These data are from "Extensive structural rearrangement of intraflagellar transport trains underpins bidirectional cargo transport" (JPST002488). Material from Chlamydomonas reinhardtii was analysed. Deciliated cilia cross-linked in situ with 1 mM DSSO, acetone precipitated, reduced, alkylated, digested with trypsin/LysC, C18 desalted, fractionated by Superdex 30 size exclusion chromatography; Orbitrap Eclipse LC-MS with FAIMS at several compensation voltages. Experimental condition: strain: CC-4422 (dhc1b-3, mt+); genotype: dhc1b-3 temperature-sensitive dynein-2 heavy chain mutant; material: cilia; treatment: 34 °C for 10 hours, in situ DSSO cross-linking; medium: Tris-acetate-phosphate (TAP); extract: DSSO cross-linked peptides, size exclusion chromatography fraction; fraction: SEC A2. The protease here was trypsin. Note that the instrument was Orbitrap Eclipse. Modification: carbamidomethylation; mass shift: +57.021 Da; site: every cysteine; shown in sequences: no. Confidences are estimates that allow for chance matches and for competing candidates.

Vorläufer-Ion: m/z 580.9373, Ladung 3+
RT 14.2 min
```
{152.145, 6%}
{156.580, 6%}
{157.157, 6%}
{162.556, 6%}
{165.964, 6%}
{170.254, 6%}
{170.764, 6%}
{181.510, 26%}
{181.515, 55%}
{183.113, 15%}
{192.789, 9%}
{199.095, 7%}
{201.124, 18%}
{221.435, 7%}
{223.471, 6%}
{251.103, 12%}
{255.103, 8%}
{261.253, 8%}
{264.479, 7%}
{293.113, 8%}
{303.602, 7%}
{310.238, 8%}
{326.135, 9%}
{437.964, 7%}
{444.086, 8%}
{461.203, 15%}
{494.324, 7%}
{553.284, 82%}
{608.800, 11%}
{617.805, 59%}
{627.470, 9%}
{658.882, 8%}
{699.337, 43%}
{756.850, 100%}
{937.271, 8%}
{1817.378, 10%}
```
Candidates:
  EVDYESERLTENTR, 90%
Formula: C71H113N21O30 | Precursor mass error: -3.5 ppm | Matched intensity: 53% | Source protein: phosphoenolpyruvate carboxykinase (ATP) (CHLRE_02g141400v5, A8J0N7) | Protein positions: 364-377 | Taxon: Chlamydomonas reinhardtii | Order not shown by the fragments: E1-V2, S6-R14
Peak assignments: 201.12 -> a2 | 293.11 -> YE internal | 326.14 -> b3-H2O | 553.28 -> y9++ | 608.80 -> y10-H2O++ | 617.81 -> y10++ | 699.34 -> y11++ | 756.85 -> y12++